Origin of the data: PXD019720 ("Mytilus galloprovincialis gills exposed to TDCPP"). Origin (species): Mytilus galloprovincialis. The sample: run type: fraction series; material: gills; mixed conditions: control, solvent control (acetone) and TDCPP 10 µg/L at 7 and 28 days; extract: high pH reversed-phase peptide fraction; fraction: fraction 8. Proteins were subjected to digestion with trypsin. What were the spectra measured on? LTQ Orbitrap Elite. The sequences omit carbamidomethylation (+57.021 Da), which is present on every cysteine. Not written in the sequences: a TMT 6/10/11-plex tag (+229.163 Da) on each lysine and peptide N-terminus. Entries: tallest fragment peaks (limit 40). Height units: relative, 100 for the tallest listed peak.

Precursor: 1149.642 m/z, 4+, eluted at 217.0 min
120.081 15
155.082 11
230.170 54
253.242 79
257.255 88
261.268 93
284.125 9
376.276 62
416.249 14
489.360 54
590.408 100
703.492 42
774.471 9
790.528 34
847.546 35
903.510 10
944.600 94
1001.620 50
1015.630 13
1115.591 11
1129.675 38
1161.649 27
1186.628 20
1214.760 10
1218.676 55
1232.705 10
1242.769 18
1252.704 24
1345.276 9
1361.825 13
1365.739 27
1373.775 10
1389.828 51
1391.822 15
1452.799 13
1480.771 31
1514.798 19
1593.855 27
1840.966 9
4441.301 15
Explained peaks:
590.408: y3
944.600: y7
376.276: y1
1218.676: y10
230.170: intact tag
489.360: y2
1389.828: b7
1001.620: y8
703.492: y4
1129.675: b5
847.546: y6
790.528: y5
1480.771: y12
1365.739: y11
1161.649: y9
1593.855: y13
1252.704: b15++
1242.769: b6
120.081: Imm-F
416.249: b1
1015.630: b4
155.082: GP internal
1214.760: a6
903.510: PVGYKE internal
774.471: PVGYK internal
284.125: PDA internal
Assignment: WIKENLFPVGYKEPDAITNVLDFGCGPGSLTIK
Conf.: secure, 99%
Modifications: only the fixed ones
Elemental formula: C202[13C]16H340N44[15N]4O57S
Monoisotopic mass: 4594.5321 Da
Cleavages seen: 19 of 32
Protein: Methyltransferase domain-containing protein (MGAL_10B077778, A0A8B6DHM6)
Position in protein: 158-190
Organism: Mytilus galloprovincialis
Order taken from the database: I2-E4, P8-D15, A16-V20